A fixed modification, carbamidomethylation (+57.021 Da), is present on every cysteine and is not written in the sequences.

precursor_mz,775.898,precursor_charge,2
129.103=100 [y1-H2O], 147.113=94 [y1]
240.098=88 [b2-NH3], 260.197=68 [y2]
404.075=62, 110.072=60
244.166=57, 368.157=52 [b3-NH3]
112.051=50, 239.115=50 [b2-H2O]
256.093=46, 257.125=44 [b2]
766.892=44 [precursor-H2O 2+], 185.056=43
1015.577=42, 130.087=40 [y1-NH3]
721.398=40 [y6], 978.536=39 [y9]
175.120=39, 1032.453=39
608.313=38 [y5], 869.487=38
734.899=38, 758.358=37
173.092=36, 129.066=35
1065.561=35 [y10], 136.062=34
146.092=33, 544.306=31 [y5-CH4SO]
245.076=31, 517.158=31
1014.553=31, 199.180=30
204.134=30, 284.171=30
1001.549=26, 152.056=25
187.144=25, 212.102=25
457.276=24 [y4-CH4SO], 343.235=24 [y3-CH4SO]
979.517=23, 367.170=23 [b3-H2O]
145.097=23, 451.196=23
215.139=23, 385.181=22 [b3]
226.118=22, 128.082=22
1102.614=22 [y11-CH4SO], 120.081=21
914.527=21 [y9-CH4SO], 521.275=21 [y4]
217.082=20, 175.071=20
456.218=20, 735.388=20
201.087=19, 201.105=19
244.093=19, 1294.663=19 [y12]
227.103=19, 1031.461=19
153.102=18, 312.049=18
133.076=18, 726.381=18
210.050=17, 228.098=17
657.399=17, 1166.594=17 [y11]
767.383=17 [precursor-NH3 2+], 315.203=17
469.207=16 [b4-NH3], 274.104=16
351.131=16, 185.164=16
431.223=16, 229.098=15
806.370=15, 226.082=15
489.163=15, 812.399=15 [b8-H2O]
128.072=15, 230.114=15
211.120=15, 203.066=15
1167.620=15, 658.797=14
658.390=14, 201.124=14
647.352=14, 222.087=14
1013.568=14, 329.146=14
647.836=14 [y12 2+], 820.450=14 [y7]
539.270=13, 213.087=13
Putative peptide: QQQTSGTVLSNM(ox)IK (99%)
PTMs: oxidation on M12
Calculated mass: 1549.7770 Da
Source protein: Ribosome biogenesis protein NSA2 homolog (CELE_W09C5.1, G5EFH0)
Residues: 93-106
Observed mass: 1549.781 Da
Residues the ladder does not order: G6-T7, N11-M12

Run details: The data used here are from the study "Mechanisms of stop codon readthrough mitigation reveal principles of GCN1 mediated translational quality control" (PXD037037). Organisms in this study: Caenorhabditis elegans and Homo sapiens. Digestion: trypsin. Instrument: Q Exactive HF, HCD.